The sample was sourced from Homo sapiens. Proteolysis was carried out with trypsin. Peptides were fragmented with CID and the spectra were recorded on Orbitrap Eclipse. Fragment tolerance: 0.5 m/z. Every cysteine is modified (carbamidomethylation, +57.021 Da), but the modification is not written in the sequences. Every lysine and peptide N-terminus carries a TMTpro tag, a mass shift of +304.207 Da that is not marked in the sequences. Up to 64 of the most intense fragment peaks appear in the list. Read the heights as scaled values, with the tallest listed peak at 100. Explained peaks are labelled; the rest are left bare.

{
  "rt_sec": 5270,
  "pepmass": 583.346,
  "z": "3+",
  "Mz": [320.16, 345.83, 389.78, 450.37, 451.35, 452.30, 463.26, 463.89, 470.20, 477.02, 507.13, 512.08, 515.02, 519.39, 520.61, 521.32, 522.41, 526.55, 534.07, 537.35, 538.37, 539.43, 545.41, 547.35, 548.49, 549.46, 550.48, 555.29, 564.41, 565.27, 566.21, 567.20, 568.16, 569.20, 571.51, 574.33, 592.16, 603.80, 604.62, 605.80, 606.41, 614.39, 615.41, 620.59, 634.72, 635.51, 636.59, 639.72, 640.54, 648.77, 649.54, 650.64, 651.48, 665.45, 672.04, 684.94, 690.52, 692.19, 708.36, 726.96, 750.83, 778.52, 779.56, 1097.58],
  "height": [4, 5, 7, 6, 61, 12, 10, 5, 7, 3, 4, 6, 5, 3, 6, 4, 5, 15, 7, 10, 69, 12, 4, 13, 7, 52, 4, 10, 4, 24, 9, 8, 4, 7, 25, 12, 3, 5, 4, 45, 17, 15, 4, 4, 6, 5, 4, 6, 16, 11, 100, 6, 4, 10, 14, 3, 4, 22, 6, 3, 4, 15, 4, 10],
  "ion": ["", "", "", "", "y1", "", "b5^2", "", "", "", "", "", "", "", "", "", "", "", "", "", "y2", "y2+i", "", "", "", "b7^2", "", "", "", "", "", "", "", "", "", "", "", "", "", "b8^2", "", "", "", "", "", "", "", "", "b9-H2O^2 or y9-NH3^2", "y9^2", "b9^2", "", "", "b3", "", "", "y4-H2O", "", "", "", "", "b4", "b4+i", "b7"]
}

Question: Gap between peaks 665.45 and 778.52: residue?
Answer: Subtraction gives 113.07, which matches the residue mass of leucine or isoleucine (L/I) (113.08).

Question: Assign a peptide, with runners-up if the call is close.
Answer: FNVLFDGLSK (confidence 99%)

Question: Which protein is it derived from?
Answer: Protein VAC14 homolog (VAC14, Q08AM6), residues 132 to 141.

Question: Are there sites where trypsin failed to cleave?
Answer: No missed cleavages.